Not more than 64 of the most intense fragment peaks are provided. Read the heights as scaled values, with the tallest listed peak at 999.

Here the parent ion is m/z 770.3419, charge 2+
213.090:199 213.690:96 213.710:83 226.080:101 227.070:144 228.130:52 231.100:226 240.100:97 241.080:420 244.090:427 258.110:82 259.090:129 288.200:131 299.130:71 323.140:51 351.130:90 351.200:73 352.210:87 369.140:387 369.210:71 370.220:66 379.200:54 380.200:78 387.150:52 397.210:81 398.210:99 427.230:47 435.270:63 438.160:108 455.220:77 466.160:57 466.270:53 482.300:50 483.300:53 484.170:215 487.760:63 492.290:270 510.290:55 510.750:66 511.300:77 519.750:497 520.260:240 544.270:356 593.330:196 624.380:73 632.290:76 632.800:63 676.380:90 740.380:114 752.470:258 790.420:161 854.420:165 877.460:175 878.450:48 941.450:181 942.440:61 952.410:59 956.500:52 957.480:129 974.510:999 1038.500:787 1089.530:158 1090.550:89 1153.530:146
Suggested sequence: EEQDPSNM[+15.9949]TGFLR
Estimated probability: 0.99
Chemical formula: C63H98N18O25S; Calculated mass: 1538.6671 Da; Organism: Rattus norvegicus; Stretches of unproven order: L12-R13
Peak assignments:
- a2, 231.100
- b2-H2O, 241.080
- internal QD, 244.090
- internal EQ, 258.110
- b2, 259.090
- y2, 288.200
- b3-H2O, 369.140
- b3, 387.150
- y3, 435.270
- b4-H2O, 484.170
- y4, 492.290
- y9-H2O++, 510.750
- y9++, 519.750
- y5, 593.330
- y11-H2O++, 632.290
- y6-CH4SO, 676.380
- y6, 740.380
- y7-CH4SO, 790.420
- y7, 854.420
- y8, 941.450
- y9, 1038.500
- y10-CH4SO, 1089.530
- y10, 1153.530

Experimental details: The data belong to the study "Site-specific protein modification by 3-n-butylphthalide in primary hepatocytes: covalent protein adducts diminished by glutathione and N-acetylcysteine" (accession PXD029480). The sample was obtained from Rattus norvegicus. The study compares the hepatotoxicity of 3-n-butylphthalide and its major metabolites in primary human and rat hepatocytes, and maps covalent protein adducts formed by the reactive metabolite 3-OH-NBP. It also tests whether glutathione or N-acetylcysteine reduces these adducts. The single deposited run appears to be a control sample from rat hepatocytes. The protein sample was treated with trypsin for digestion. Instrument = Q Exactive HF-X.